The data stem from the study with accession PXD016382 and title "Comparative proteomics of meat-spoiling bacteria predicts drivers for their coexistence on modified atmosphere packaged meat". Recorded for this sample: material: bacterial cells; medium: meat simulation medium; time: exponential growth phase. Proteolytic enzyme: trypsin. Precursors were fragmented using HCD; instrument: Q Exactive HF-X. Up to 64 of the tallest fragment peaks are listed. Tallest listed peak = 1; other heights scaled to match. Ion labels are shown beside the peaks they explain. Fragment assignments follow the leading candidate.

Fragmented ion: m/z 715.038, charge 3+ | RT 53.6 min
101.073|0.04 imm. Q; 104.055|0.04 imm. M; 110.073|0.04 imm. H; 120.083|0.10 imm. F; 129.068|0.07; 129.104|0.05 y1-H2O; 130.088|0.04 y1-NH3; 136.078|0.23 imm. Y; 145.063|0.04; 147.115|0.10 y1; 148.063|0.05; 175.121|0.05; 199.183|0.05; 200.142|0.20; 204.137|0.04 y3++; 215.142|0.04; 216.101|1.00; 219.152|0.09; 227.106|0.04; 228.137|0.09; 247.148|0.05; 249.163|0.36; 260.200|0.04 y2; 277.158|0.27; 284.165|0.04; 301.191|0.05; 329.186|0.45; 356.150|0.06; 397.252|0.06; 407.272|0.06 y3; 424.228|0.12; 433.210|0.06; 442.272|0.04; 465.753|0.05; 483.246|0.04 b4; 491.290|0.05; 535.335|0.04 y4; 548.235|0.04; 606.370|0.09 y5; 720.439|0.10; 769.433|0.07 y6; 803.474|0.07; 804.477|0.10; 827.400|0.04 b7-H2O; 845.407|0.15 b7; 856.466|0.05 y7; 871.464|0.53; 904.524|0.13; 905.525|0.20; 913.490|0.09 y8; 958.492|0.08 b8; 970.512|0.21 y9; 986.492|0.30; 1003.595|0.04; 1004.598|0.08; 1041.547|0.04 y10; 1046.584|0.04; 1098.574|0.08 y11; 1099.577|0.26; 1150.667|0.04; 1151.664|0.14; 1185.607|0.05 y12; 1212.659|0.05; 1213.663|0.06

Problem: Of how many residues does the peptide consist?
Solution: 20 amino acid residues.

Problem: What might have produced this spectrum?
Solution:
1) MTLHFTNISGAGGSYAQFIK (almost certain)
Probable co-eluting peptide: TNIIDPLLDEER (2+), giving y1 = 175.12; b2 = 216.10; b3 = 329.19; y3 = 433.21; b4 = 442.27; y4 = 548.24; y7 = 871.46; y8 = 986.49; y9 = 1099.58; y10 = 1212.66